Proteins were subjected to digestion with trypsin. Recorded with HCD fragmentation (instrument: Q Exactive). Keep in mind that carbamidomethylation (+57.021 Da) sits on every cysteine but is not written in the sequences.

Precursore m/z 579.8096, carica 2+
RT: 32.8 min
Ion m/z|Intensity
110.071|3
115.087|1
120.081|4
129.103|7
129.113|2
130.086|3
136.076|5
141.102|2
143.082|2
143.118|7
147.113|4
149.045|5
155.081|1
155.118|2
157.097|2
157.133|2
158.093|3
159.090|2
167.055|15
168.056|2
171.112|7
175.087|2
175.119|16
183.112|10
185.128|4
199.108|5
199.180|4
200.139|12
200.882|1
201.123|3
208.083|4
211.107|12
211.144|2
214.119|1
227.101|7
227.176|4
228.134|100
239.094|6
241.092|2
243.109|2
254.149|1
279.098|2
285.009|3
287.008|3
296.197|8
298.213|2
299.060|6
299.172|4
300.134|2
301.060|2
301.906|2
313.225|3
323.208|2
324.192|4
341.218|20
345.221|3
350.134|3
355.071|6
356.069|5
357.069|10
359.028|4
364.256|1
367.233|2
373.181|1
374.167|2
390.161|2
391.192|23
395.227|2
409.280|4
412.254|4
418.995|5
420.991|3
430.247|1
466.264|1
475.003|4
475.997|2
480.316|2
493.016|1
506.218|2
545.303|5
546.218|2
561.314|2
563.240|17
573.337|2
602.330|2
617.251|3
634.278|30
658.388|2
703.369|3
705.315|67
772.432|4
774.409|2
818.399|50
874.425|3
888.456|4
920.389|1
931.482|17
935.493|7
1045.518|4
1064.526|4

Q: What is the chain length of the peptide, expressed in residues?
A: 11 residues in total.

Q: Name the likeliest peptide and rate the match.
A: LNILAAGDSER
Assignment confidence: 0.99
Other candidates: none

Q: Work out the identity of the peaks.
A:
b2+ 228.134
y7+ 705.315
y8+ 818.399
y6+ 634.278
y3+ 391.192
b3+ 341.218
y5+ 563.240
y9+ 931.482
y1+ 175.119
b2-NH3+ 211.107
a2+ 200.139
int NILA 412.254
int IL 227.176
int IL-CO 199.180
int LA 185.128
y10+ 1045.518
b3-NH3+ 324.192
y1-NH3+ 158.093
a3+ 313.225
y6-NH3+ 617.251
int LA-CO 157.133
b3-H2O+ 323.208
y4+ 506.218
y5-NH3+ 546.218
imm(R) 129.113
int ILA 298.213
y3-NH3+ 374.167
int AA 143.082
int AA-CO 115.087
y3-H2O+ 373.181

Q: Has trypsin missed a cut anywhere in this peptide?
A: The peptide contains none.

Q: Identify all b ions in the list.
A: b2 and b3.

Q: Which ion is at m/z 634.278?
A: The signal at m/z 634.278 is annotated y6+: the last 6 residues (AGDSER), charge 1+.

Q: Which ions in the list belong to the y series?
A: y1, y3, y4, y5, y6, y7, y8, y9 and y10.